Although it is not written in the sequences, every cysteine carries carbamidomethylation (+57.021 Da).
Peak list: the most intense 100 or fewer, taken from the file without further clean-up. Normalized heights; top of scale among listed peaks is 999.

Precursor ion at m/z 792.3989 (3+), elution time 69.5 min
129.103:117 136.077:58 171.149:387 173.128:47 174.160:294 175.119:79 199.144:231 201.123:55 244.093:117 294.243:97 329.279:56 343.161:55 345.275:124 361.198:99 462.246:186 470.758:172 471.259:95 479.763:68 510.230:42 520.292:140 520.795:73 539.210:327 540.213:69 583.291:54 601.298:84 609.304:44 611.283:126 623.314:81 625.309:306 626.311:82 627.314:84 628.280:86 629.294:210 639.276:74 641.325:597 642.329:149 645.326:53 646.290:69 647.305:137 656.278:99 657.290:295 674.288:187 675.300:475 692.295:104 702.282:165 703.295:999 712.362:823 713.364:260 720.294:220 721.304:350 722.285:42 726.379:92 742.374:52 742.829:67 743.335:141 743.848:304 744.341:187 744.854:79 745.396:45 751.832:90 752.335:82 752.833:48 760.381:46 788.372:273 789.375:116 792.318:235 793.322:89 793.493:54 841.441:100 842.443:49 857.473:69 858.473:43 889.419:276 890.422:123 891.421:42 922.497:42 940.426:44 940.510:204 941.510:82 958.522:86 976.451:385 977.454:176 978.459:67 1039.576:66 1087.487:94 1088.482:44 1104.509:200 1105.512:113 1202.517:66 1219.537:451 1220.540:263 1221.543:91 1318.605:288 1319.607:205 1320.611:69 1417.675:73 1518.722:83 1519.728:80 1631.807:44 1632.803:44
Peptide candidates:
* VVGGGSTSVITVVDQSTYYTWR | 99%
Molecular formula: C106H163N27O35
Theoretical neutral mass: 2374.1805 Da
Explained intensity: 39%
Source protein: Secreted beta-glucosidase SUN41 (SUN41, Q59NP5)
Taxon: Candida albicans
Neutral mass: 2374.175 Da
Peak annotations: 175.12 -> y1 | 361.20 -> y2 | 462.25 -> y3 | 625.31 -> y4 | 788.37 -> y5 | 889.42 -> y6 | 976.45 -> y7 | 1104.51 -> y8 | 1219.54 -> y9 | 1318.61 -> y10 | 1417.68 -> y11 | 1518.72 -> y12 | 1631.81 -> y13 | 199.14 -> b2 | 645.33 -> b8 | 857.47 -> b10 | 958.52 -> b11 | 1087.49 -> y8-NH3 | 1202.52 -> y9-NH3 | 627.31 -> b8-H2O | 726.38 -> b9-H2O | 940.51 -> b11-H2O | 1039.58 -> b12-H2O | 171.15 -> a2 | 343.16 -> internal-VDQ | 136.08 -> Y immonium | 626.31 -> y4 isotope | 789.38 -> y5 isotope | 858.47 -> b10 isotope | 890.42 -> y6 isotope | 891.42 -> y6 2nd isotope | 941.51 -> b11-H2O isotope | 977.45 -> y7 isotope | 978.46 -> y7 2nd isotope | 1088.48 -> y8-NH3 isotope | 1105.51 -> y8 isotope | 1220.54 -> y9 isotope | 1221.54 -> y9 2nd isotope | 1319.61 -> y10 isotope | 1320.61 -> y10 2nd isotope | 1519.73 -> y12 isotope | 1632.80 -> y13 isotope

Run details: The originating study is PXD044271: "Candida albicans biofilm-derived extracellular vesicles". The sample is from Candida albicans. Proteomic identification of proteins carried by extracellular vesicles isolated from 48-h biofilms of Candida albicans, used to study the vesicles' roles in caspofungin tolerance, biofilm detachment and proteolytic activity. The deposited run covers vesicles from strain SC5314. Experimental condition: strain: SC5314; material: biofilm-derived extracellular vesicles; medium: RPMI 1640 with HEPES; time: 48 h biofilm growth. The enzyme used for digestion was trypsin. The data come from Q Exactive HF.